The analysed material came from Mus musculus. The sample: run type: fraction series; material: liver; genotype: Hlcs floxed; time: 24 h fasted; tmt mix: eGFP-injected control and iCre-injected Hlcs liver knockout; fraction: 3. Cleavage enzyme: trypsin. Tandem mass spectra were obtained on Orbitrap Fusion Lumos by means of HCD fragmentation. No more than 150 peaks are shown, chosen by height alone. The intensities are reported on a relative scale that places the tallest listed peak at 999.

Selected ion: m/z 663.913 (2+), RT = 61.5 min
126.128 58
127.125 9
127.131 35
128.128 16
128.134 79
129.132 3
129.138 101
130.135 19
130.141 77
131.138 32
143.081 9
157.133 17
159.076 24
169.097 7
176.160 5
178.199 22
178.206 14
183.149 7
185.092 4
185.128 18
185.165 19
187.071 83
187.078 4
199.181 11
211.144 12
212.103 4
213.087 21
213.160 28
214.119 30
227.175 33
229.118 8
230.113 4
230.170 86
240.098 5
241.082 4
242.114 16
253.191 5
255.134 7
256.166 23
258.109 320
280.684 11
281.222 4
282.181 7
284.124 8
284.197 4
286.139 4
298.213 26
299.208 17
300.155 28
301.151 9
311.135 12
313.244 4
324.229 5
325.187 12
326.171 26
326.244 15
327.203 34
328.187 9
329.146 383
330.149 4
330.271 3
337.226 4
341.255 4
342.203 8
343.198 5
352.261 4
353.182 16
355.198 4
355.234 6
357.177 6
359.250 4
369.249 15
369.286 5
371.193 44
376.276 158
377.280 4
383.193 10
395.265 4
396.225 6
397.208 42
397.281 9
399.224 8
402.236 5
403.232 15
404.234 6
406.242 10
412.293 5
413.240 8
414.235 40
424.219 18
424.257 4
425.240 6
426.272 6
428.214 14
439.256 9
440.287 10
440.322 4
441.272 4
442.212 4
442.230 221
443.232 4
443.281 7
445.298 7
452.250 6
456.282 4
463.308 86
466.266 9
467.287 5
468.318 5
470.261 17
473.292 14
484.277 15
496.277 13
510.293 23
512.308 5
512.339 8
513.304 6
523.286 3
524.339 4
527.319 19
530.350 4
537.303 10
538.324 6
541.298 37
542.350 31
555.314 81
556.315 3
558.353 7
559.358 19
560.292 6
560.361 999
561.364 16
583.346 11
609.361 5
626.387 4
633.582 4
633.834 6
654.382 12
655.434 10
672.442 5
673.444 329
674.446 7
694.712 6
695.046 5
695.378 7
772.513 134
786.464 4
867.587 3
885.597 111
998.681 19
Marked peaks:
  126.128 reporter ion
  127.125 reporter ion
  127.131 reporter ion
  128.128 reporter ion
  128.134 reporter ion
  129.132 reporter ion
  129.138 reporter ion
  130.135 reporter ion
  130.141 reporter ion
  131.138 reporter ion
  143.081 AA internal
  157.133 AI-CO internal
  159.076 a_2
  183.149 LP-CO internal
  185.092 PS internal
  185.128 AI internal
  185.165 LV-CO internal
  187.071 b_2
  199.181 IL-CO internal
  211.144 LP internal
  213.160 LV internal
  214.119 AAA internal
  227.175 IL internal
  230.113 a_3
  230.170 cleaved tag
  240.098 b_3-H2O
  256.166 AAI internal
  258.109 b_3
  298.213 AIL internal
  301.151 a_4
  311.135 b_4-H2O
  326.244 ILV internal
  327.203 AAAI internal
  329.146 b_4
  330.149 b_4 isotope
  359.250 y_1-NH3
  369.249 AAIL internal
  376.276 y_1
  377.280 y_1 isotope
  397.281 AILV internal
  414.235 a_5
  424.219 b_5-H2O
  442.230 b_5
  443.232 b_5 isotope
  445.298 y_2-H2O
  463.308 y_2
  527.319 a_6
  537.303 b_6-H2O
  542.350 y_3-H2O
  555.314 b_6
  556.315 b_6 isotope
  560.361 y_3
  561.364 y_3 isotope
  626.387 a_7
  654.382 b_7
  655.434 y_4-H2O
  673.444 y_4
  674.446 y_4 isotope
  772.513 y_5
  867.587 y_6-H2O
  885.597 y_6
  998.681 y_7
Putative IDs:
- DAAAILVLPSK(+229.16) | 0.99
Mods: a TMT 6/10/11-plex tag on K11 | Theoretical neutral mass: 1325.8121 Da | Bond coverage: 9 of 10 | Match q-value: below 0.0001 | Organism: Mus musculus | Residues whose order the peaks leave open: D1-A2